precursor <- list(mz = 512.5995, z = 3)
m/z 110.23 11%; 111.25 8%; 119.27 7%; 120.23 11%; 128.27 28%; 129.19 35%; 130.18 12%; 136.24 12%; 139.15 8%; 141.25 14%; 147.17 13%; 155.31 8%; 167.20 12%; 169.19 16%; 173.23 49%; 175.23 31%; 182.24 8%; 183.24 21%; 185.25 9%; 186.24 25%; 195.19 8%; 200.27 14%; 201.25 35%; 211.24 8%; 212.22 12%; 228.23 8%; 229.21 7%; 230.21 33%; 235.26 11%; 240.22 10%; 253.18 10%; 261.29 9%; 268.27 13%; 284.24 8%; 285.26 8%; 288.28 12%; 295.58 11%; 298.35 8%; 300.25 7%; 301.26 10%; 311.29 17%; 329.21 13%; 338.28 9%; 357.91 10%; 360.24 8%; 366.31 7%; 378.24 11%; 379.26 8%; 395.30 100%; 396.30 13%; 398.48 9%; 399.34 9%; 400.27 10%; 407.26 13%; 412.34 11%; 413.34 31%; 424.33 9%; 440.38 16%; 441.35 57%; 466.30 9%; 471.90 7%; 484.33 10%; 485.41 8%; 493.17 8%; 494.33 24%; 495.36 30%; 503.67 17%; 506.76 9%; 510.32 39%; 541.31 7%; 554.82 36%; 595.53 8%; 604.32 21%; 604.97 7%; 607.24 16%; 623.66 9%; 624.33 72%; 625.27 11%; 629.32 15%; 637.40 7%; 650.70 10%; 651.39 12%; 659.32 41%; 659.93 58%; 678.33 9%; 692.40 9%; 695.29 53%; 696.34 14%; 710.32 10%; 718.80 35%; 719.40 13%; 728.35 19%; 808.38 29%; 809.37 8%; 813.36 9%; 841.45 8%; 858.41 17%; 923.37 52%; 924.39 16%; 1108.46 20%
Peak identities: 175.23 (y1 +R), 338.28 (y2 +Y), 395.30 (y3 +G), 510.32 (y4 +D), 624.33 (y5 +N), 695.29 (y6 +A), 808.38 (y7 +L), 923.37 (y8 +D), 1108.46 (y9 +K[Carbamidomethyl]), 554.82 (y9^2), 604.32 (y10^2 +V), 718.80 (y12^2 +TQ), 201.25 (b2 +VT), 329.21 (b3 +Q), 728.35 (b6 +VK[Carbamidomethyl]D), 841.45 (b7 +L), 378.24 (y3-NH3), 493.17 (y4-NH3), 607.24 (y5-NH3), 311.29 (b3-H2O), 173.23 (a2), 301.26 (a3), 506.76 (precursor-H2O^3), 136.24 (imm(Y)), 396.30 (y3 iso1), 625.27 (y5 iso1), 696.34 (y6 iso1), 809.37 (y7 iso1), 924.39 (y8 iso1)
What it could be:
1. VTQVK[Carbamidomethyl]DLANDGYR (0.90)
Precursor error: +1.8 ppm
Matched intensity: 44%
Backbone bonds with an ion: 12 of 12
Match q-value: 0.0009
Order not fixed by the main ion series: none

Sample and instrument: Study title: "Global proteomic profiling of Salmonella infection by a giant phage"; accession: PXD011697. The biological material was derived from Salmonella phage SPN3US. Protein digestion was performed with trypsin. The measurements were made on Orbitrap Fusion Lumos. The fragment scans are low resolution (about ±0.5 m/z).